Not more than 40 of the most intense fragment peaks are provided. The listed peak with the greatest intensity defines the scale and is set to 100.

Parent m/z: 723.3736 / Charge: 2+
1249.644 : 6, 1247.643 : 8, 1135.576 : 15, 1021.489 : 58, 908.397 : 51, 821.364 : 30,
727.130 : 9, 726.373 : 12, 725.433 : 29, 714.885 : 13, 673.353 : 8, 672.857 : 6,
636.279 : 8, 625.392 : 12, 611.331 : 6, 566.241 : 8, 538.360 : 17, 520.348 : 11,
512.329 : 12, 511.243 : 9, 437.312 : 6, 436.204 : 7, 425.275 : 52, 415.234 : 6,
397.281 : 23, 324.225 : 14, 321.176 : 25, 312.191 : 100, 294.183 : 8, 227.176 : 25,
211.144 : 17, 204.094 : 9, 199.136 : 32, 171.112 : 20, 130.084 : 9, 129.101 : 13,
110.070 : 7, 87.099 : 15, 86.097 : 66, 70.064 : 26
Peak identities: 321.176 (y(3) +SSK), 436.204 (y(4) +D), 636.279 (y(6) +AE), 821.364 (y(8) +GQ), 908.397 (y(9) +S), 1021.489 (y(10) +I), 511.243 (y(10)++), 1247.643 (y(12) +LI), 672.857 (y(13)++ +P), 312.191 (b(3) +TPL), 425.275 (b(4) +I), 538.360 (b(5) +I), 625.392 (b(6) +S), 129.101 (y(1)-H2O), 130.084 (y(1)-NH3), 294.183 (b(3)-H2O), 520.348 (b(5)-H2O), 171.112 (a(2)), 397.281 (a(4)), 211.144 (int(PL)), 227.176 (int(LI)), 437.312 (int(PLII)), 70.064 (imm(P)), 86.097 (imm(L/I)), 87.099 (imm(L/I) 13C), 673.353 (y(13)++ 13C)
Peptide candidates:
* TPLIISGQAEDSSK [99%]
PTMs: none
Calculated mass: 1444.7409 Da
Bonds covered: 9 of 13
Protein match: Protein translocase subunit SecA (secA, A0ABR6V8S6)
Organism: Pseudomonas taiwanensis
Neutral mass: 1444.733 Da

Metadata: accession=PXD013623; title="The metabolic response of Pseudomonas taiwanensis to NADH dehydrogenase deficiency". Source organism: Pseudomonas taiwanensis. Sample details: strain: VLB120; material: cells. Proteolysis: trypsin. The mass spectrometer was 6550 iFunnel Q-TOF LC/MS.